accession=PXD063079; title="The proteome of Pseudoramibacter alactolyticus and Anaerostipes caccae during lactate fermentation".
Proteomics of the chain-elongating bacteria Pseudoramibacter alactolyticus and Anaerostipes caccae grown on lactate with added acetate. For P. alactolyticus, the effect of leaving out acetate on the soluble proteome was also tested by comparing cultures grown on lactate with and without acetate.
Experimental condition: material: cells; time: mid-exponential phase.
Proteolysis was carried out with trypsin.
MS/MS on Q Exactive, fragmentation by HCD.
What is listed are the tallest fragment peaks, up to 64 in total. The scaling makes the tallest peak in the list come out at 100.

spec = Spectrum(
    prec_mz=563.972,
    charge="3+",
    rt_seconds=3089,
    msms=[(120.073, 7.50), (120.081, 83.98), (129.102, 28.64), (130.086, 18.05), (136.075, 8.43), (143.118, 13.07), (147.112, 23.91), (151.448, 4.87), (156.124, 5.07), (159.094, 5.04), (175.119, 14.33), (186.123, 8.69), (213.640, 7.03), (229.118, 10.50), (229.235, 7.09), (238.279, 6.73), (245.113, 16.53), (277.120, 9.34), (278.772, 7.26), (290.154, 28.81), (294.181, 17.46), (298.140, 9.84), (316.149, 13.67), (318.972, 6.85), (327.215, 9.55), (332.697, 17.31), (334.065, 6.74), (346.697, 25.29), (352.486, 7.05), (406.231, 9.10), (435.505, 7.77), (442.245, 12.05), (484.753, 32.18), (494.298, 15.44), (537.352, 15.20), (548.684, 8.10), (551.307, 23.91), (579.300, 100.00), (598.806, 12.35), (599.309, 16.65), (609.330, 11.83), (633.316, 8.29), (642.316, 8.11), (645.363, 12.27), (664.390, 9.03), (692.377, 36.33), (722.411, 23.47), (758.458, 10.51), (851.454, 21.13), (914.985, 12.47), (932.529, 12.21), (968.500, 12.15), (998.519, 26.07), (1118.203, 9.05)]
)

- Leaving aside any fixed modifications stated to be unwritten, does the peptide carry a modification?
  No modifications to list.

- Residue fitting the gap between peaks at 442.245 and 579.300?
  Peak-to-peak difference 137.055; matches histidine (H), residue mass 137.059.

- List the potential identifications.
  GLRDHLFELDSLFK [confident, 99%]

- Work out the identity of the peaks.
  * 147.112 = y1 +K
* 294.181 = y2 +F
* 494.298 = y4 +SL
* 609.330 = y5 +D
* 722.411 = y6 +L
* 851.454 = y7 +E
* 998.519 = y8 +F
* 327.215 = b3 +GLR
* 442.245 = b4 +D
* 579.300 = b5 +H
* 290.154 = b5++
* 692.377 = b6 +L
* 346.697 = b6++
* 968.500 = b8 +FE
* 484.753 = b8++
* 598.806 = b10++ +LD
* 642.316 = b11++ +S
* 129.102 = y1-H2O
* 130.086 = y1-NH3
* 633.316 = b11-H2O++
* 143.118 = a2
* 551.307 = a5
* 664.390 = a6
* 229.118 = int(LD)
* 277.120 = int(FE)
* 298.140 = int(LDS-H2O)
* 316.149 = int(LDS)
* 120.081 = imm(F)
* 599.309 = b10++ isotope